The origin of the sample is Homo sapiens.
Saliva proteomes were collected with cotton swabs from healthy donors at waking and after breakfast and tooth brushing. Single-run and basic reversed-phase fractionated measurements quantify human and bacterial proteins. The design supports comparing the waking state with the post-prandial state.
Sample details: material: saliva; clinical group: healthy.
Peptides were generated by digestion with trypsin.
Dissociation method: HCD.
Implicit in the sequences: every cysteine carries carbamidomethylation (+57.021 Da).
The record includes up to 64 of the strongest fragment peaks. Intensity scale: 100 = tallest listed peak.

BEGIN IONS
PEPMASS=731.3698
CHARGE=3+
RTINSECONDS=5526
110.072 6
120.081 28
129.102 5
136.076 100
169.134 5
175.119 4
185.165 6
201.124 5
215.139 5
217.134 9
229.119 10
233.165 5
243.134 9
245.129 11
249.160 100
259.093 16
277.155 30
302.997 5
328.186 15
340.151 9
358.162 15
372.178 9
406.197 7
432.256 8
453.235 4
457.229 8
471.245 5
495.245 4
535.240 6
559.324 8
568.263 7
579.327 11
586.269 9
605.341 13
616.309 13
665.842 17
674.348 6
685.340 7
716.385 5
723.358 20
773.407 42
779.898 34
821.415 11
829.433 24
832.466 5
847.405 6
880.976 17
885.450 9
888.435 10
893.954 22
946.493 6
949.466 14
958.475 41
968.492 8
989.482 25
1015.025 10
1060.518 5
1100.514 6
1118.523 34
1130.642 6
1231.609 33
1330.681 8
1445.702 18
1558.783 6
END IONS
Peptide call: YLQ(+0.98)EVIDVLETDGHFREK (prob. 0.99)
Mods: deamidation on Q3
Chemical formula: C98H150N24O33
Error: +3.6 ppm
Share of listed intensity explained: 82%
Bonds covered: 15 of 17
From protein: Nucleobindin-1 (NUCB1, Q02818)
Protein's organism: Homo sapiens
Ions assigned: {"imm H": 110.072, "imm F": 120.081, "y1-18": 129.102, "imm Y": 136.076, "int EV-28": 201.124, "int LQ(+0.98)-28": 215.139, "int EV": 229.119, "int LQ(+0.98)": 243.134, "a2": 249.160, "int Q(+0.98)E": 259.093, "b2": 277.155, "int VID": 328.186, "int Q(+0.98)EV-18": 340.151, "int Q(+0.98)EV": 358.162, "int LQ(+0.98)E": 372.178, "b3": 406.197, "y3": 432.256, "int EVID": 457.229, "int LQ(+0.98)EV": 471.245, "y8^2": 495.245, "b4": 535.240, "y4": 579.327, "y10^2": 616.309, "y11^2": 665.842, "y5": 716.385, "y12^2": 723.358, "y6": 773.407, "y13^2": 779.898, "y14^2": 829.433, "y7": 888.435, "y15^2": 893.954, "y16-18^2": 949.466, "y16^2": 958.475, "y8": 989.482, "y17^2": 1015.025, "y9-18": 1100.514, "y9": 1118.523, "y10": 1231.609, "y11": 1330.681, "y12": 1445.702, "y13": 1558.783}